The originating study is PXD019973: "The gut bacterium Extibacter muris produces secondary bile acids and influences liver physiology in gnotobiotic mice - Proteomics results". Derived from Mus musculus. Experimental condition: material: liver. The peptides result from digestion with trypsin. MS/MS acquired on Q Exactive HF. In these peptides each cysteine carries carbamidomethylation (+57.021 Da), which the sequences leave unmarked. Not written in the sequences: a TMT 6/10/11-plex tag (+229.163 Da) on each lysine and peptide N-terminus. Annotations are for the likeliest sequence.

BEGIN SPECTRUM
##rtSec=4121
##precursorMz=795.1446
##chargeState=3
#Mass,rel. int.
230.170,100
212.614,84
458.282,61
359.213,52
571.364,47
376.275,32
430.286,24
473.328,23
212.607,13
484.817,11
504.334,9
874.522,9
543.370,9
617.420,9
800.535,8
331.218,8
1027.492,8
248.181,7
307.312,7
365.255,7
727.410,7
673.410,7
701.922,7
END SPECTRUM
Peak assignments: 376.275: y(1) +K, 504.334: y(2) +Q, 617.420: y(3) +I, 874.522: y(5) +EQ, 673.410: y(7)++ +NK, 701.922: y(8)++ +G, 359.213: b(1) +E, 458.282: b(2) +V, 571.364: b(3) +L, 331.218: a(1), 430.286: a(2), 543.370: a(3), 230.170: tag ion
Putative peptide: EVLPALEGNKEQIQK (very strong, 99%)
PTMs: only the fixed ones; Formula: C98[13C]12H186N23[15N]3O31; Precursor mass error: +1.2 ppm; Intensity explained: 68%; Residues the ladder does not order: P4-E7, N9-K10, E11-Q12